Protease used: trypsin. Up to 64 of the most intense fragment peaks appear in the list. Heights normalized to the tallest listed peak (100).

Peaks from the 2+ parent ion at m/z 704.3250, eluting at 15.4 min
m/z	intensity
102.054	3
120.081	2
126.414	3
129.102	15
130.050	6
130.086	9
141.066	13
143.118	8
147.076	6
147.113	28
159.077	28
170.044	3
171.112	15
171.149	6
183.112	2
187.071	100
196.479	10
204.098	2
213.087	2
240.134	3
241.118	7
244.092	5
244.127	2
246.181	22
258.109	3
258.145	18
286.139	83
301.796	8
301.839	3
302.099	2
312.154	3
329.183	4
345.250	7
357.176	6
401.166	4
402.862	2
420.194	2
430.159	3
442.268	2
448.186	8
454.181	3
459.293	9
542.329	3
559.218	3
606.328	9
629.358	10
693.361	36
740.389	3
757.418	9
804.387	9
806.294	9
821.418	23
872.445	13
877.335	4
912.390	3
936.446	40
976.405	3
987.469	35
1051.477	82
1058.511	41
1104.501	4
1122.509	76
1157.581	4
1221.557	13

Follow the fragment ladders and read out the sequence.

Precursor (2+) at m/z 704.3250: neutral mass 1406.635 Da.

Reading from the C-terminal end, the y series starts at water plus a proton (19.018):
y1 147.113: +128.095 = K
y2 246.181: +99.068 = V
y3 345.250: +99.069 = V
y4 459.293: +114.043 = N
y5 606.328: +147.035 = M(+15.99)
y6 693.361: +87.033 = S
y7 821.418: +128.057 = Q
y8 936.446: +115.028 = D
y9 1051.477: +115.031 = D
y10 1122.509: +71.032 = A
Subtract the last y ion from the whole peptide (MH+): 285.13 = a mass that would fit E + R, or V + W

b series from the N-terminal end, starting value H+ (1.007):
b(n) 187.071: +186.064 = a mass that would fit W, or A + D, or E + G
b(n) 286.139: +99.068 = V
b(n) 357.176: +71.037 = A

Sequence with mass gaps: [gap 186.064]VADDQSM[Oxidation]NVVK.

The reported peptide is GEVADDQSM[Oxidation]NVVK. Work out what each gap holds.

GE weighs 186.064, for the gap of 186.064.
Calculated mass 1406.635 Da; observed 1406.635 Da.

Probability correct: 99%
What each peak is: 187.07 -> b2; 286.14 -> b3; 1051.48 -> y9; 1122.51 -> y10; 1058.51 -> y10-CH4SO; 936.45 -> y8; 693.36 -> y6; 987.47 -> y9-CH4SO; 147.11 -> y1; 159.08 -> a2; 821.42 -> y7; 246.18 -> y2; 258.15 -> a3; 129.10 -> y1-H2O; 171.11 -> VA internal; 872.45 -> y8-CH4SO; 629.36 -> y6-CH4SO; 130.09 -> y1-NH3; 804.39 -> y7-NH3; 459.29 -> y4; 757.42 -> y7-CH4SO; 606.33 -> y5; 143.12 -> VA-CO internal; 448.19 -> SM[Oxidation]NV internal; 345.25 -> y3; 357.18 -> b4; 244.09 -> DQ internal; 1157.58 -> y11-CH4SO; 401.17 -> VADD internal; 1104.50 -> y10-H2O; 329.18 -> a4; 430.16 -> ADDQ internal; 102.05 -> Imm-E; 542.33 -> y5-CH4SO; 302.10 -> ADD internal; 442.27 -> y4-NH3